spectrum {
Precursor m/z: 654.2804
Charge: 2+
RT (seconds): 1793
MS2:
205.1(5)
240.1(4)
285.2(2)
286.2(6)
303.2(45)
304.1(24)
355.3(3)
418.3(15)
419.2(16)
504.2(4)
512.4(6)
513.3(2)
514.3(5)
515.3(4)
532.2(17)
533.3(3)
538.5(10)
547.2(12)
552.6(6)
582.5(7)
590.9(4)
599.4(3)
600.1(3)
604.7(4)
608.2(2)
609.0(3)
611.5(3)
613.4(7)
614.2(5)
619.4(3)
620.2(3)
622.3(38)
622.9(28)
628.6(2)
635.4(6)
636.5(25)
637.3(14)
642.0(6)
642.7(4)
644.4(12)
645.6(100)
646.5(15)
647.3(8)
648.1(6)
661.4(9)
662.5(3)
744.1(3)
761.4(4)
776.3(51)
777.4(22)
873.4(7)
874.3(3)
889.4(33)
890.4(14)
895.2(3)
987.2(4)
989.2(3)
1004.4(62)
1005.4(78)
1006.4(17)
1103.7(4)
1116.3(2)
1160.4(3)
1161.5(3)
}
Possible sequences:
  M(ox)GVDLDNEDQR 99%
Elemental formula: C50H82N16O23S; Theoretical neutral mass: 1306.5459 Da; Mass error: +0.2 ppm; Explained intensity: 65%; Backbone bonds with an ion: 8 of 10; Species: Butyrivibrio fibrisolvens; Precursor neutral mass: 1306.546 Da
Peak annotations: 303.2 y2 | 418.3 y3 | 547.2 y4 | 661.4 y5 | 776.3 y6 | 889.4 y7 | 1004.4 y8 | 205.1 b2 | 304.1 b3 | 419.2 b4 | 532.2 b5 | 647.3 b6 | 761.4 b7 | 1005.4 b9 | 285.2 y2-H2O | 514.3 b5-H2O | 873.4 b8-NH3 | 645.6 p-H2O²⁺ | 533.3 b5 iso1 | 662.5 y5 iso1 | 777.4 y6 iso1 | 874.3 b8-NH3 iso1 | 1006.4 b9 iso1

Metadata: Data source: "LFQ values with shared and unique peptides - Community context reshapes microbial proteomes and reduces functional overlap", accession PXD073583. Conditions of this sample: medium: YCFA medium. Cleavage enzyme: trypsin. Fragmentation type: CID. Fragments were measured at unit resolution, so match them within 0.5 m/z.